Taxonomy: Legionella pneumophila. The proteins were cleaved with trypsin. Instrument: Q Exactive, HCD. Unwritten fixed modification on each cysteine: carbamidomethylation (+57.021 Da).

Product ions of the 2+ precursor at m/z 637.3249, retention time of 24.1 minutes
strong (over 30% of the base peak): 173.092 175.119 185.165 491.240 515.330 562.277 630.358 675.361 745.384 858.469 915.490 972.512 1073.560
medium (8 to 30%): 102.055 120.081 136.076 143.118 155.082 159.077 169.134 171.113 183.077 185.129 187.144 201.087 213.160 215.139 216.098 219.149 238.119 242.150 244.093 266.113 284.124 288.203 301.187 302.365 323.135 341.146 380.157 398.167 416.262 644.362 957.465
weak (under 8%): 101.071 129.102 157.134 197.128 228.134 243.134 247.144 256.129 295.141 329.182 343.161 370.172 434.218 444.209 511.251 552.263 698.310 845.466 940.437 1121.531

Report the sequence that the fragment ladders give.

The uncharged mass of the precursor at m/z 637.3249 (2+) is 1272.635 Da.

The y ions, taken from the C-terminus, build up from water plus a proton (19.018):
y1 175.119: +156.101 = R
y2 288.203: +113.084 = L/I
y3 416.262: +128.059 = Q
y4 515.330: +99.068 = V
y5 630.358: +115.028 = D
y6 745.384: +115.026 = D
y7 858.469: +113.085 = L/I
y8 915.490: +57.021 = G
y9 972.512: +57.022 = G
y10 1073.560: +101.048 = T
Between the last y ion and the whole peptide (MH+): 200.08 = maybe A + E; order not shown

So far the sequence reads [200.08 Da]TGGLDDVQLR, with masses in place of the unread parts. L stands for leucine or isoleucine, which have the same mass.

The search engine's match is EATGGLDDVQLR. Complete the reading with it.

The gap of 200.08 is EA, calculated 200.080.
Peptide mass: 1272.631 Da (calculated).

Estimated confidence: confident
Peak labels:
101.071 Q immonium
102.055 a1
143.118 int(GL-28)
159.077 int(TG)
171.113 int(GL)
173.092 a2
175.119 y1
183.077 b2-18
201.087 b2
216.098 int(TGG)
228.134 int(VQ)
242.150 int(QL)
284.124 b3-18
288.203 y2
329.182 int(TGGL)
341.146 b4-18
343.161 int(DVQ)
398.167 b5-18
416.262 y3
511.251 b6-18
515.330 y4
630.358 y5
745.384 y6
858.469 y7
915.490 y8
972.512 y9
1073.560 y10